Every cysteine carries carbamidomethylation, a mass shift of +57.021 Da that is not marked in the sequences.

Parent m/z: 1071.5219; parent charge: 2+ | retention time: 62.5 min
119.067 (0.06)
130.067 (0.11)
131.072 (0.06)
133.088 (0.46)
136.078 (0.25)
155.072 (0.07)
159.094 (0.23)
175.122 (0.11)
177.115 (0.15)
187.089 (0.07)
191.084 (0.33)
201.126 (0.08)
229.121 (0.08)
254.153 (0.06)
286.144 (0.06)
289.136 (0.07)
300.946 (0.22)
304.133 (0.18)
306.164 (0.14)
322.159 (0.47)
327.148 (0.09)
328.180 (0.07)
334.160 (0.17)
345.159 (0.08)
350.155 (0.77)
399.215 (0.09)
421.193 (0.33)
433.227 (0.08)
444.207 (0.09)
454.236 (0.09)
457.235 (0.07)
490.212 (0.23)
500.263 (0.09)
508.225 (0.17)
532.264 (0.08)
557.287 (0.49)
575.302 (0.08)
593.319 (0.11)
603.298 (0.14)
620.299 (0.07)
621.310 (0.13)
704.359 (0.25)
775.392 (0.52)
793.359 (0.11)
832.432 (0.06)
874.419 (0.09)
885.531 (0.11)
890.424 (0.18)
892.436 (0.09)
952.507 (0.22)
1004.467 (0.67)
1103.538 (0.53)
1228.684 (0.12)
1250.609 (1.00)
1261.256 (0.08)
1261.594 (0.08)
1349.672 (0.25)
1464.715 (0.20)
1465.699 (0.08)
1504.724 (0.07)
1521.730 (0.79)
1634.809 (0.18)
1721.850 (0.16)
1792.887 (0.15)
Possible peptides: {"YWASLGDVFVNDAFGTAH[Oxidation]R": "likely, 75%", "something else": "long shot, 25%"}
Fragment matches: {"y(11)": 1250.609, "y(14)": 1521.730, "b(2)": 350.155, "y(9)": 1004.467, "y(10)": 1103.538, "y(7)": 775.392, "y(5)": 557.287, "a(2)": 322.159, "b(3)": 421.193, "y(12)": 1349.672, "imm(Y)": 136.078, "y(6)": 704.359, "imm(W)": 159.094, "b(4)-H2O": 490.212, "y(13)": 1464.715, "y(15)": 1634.809, "y(8)": 890.424, "b(4)": 508.225, "y(16)": 1721.850, "y(17)": 1792.887, "b(5)-H2O": 603.298, "b(5)": 621.310, "y(1)": 175.122, "a(5)": 593.319, "b(7)": 793.359, "b(8)": 892.436, "b(8)-H2O": 874.419, "int WAS-H2O": 327.148, "y(4)": 500.263, "y(3)": 399.215, "int SL": 201.126, "int WAS": 345.159, "y(2)": 328.180, "int LGD": 286.144}

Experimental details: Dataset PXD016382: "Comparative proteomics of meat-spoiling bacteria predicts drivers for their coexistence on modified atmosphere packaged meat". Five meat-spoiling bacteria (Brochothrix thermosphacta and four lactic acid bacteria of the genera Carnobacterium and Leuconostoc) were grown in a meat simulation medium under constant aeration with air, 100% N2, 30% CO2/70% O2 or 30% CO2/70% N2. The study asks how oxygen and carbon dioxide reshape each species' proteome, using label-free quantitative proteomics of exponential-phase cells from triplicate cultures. Sample conditions: material: bacterial cells; medium: meat simulation medium; time: exponential growth phase. The enzyme used for digestion was trypsin. The peptide ions were fragmented by HCD; the mass spectrometer was Q Exactive HF-X.